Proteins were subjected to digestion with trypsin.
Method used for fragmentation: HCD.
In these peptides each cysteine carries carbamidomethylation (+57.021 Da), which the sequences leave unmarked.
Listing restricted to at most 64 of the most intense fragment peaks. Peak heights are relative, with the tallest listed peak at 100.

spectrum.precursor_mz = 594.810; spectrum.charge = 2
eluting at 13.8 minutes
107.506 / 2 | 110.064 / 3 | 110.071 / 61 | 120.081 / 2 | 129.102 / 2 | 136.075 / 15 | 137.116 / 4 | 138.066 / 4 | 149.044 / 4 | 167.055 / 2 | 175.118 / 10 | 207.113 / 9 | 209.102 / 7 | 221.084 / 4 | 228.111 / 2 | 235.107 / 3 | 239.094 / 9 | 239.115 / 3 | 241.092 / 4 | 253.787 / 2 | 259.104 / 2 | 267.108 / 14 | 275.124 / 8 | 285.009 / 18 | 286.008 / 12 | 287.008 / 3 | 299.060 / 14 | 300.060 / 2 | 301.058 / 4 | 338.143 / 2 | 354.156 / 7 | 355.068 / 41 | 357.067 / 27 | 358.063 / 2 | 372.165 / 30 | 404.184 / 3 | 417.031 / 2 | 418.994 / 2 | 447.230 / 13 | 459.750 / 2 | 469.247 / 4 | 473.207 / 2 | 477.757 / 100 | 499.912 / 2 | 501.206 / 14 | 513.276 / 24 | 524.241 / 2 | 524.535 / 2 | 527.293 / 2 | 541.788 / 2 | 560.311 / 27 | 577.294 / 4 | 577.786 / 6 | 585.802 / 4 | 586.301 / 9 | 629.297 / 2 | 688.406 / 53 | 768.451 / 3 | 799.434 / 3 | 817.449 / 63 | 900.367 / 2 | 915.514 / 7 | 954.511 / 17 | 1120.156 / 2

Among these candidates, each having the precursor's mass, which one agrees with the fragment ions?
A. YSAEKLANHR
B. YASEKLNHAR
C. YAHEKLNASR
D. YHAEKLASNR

C; YAHEKLNASR. Matched fragment ions of the b and y series: 2 for A, 5 for B, 12 for C and 9 for D.

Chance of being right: 0.99
Interpreted peaks:
y8++: 477.757
y7: 817.449
H immonium: 110.071
y6: 688.406
b3: 372.165
y5: 560.311
y9++: 513.276
y8: 954.511
Y immonium: 136.075
internal HE: 267.108
b4: 501.206
y4: 447.230
y1: 175.118
a2: 207.113
internal AH: 209.102
b3-H2O: 354.156
y8-NH3++: 469.247
precursor-H2O++: 585.802
y7-H2O: 799.434
internal HE-CO: 239.115
b2: 235.107
b5: 629.297
internal AHE: 338.143